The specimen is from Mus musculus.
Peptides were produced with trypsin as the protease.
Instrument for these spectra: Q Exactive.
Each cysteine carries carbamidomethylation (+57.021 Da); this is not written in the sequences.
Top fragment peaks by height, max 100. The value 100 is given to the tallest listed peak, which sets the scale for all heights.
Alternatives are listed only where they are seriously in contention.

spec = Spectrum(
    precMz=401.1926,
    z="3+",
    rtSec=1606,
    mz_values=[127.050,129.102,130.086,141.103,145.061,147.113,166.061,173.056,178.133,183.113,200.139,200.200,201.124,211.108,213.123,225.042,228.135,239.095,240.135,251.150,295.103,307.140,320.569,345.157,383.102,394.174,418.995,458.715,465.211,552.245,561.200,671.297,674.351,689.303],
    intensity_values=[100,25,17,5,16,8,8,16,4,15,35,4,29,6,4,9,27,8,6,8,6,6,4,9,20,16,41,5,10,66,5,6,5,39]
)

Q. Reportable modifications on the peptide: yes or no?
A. Negative.

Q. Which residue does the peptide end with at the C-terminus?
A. Lysine, symbol K.

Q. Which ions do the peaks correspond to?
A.
m/z 147.113: y1
m/z 307.140: y2
m/z 394.174: y3
m/z 465.211: y4
m/z 552.245: y5
m/z 689.303: y6
m/z 345.157: y6²⁺
m/z 458.715: y8²⁺
m/z 173.056: b2
m/z 129.102: y1-H2O
m/z 130.086: y1-NH3
m/z 671.297: y6-H2O
m/z 145.061: a2

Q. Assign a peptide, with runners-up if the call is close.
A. GDLNIHSASCK
Posterior probability: 99%

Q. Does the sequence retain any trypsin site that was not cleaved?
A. There are none.

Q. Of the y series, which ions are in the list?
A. y1, y2, y3, y4, y5, y6 and y8.

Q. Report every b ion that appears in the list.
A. b2.